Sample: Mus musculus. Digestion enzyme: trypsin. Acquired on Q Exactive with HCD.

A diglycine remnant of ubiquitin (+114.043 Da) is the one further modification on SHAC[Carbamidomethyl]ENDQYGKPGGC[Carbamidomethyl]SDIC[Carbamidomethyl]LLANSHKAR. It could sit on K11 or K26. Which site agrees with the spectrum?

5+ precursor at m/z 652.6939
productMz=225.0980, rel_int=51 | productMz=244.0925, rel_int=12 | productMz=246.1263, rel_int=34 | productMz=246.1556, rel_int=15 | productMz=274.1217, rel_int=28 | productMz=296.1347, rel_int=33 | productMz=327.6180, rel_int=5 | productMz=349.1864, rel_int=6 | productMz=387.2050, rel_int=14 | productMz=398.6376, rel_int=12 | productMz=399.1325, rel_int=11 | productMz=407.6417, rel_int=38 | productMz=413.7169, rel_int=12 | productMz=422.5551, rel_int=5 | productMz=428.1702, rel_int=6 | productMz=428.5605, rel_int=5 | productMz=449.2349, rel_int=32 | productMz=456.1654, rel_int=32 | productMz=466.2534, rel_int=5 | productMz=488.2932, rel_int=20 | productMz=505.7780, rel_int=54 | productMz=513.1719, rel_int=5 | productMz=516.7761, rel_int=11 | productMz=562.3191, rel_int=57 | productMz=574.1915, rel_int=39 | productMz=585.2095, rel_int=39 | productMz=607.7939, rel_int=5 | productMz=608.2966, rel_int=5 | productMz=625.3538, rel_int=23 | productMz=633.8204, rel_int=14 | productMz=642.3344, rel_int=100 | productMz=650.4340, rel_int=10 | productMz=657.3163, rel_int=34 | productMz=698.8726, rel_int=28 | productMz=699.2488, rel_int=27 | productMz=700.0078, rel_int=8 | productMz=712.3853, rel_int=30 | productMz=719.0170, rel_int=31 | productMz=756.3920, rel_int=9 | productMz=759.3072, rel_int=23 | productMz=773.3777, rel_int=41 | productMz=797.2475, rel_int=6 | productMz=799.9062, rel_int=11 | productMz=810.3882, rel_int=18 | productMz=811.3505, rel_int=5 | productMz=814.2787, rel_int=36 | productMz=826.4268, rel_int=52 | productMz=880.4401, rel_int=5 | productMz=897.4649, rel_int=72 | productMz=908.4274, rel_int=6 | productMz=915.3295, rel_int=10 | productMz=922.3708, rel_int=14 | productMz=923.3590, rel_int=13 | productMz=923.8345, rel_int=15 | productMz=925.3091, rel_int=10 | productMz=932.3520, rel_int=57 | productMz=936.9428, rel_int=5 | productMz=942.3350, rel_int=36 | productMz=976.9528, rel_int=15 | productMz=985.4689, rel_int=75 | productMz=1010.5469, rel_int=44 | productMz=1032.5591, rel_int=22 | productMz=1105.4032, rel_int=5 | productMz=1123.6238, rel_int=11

The peptide is SHAC[Carbamidomethyl]ENDQYGKPGGC[Carbamidomethyl]SDIC[Carbamidomethyl]LLANSHK[GG]AR, with the modification on K26. y_10++ at 642.3344, y_7 at 897.4649 and y_17++ at 985.4689: consistent with K26, not with K11.

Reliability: very strong
Marked peaks: 225.10 (b_2); 244.09 (int. EN); 246.13 (int. IC[Carbamidomethyl]-CO); 246.16 (y_2); 274.12 (int. IC[Carbamidomethyl]); 296.13 (b_3); 349.19 (int. YGK); 387.21 (int. IC[Carbamidomethyl]L); 398.64 (b_7-H2O++); 399.13 (b_7-NH3++); 407.64 (b_7++); 413.72 (y_6++); 428.17 (a_4); 428.56 (y_10+++); 449.23 (y_7++); 456.17 (b_4); 466.25 (y_11+++); 488.29 (y_3); 505.78 (y_8++); 562.32 (y_9++); 574.19 (int. PGGC[Carbamidomethyl]SD); 585.21 (b_5); 625.35 (y_4); 633.82 (y_10-NH3++); 642.33 (y_10++); 657.32 (y_17+++); 698.87 (y_11++); 699.25 (b_6); 700.01 (y_18+++); 712.39 (y_5); 719.02 (y_19+++); 756.39 (y_12++); 773.38 (y_20+++); 797.25 (b_7-NH3); 799.91 (y_13++); 814.28 (b_7); 826.43 (y_6); 880.44 (y_7-NH3); 897.46 (y_7); 908.43 (y_15++); 923.83 (b_17-NH3++); 925.31 (b_8-NH3); 932.35 (b_17++); 936.94 (y_16++); 942.34 (b_8); 976.95 (y_17-NH3++); 985.47 (y_17++); 1010.55 (y_8); 1105.40 (b_9); 1123.62 (y_9)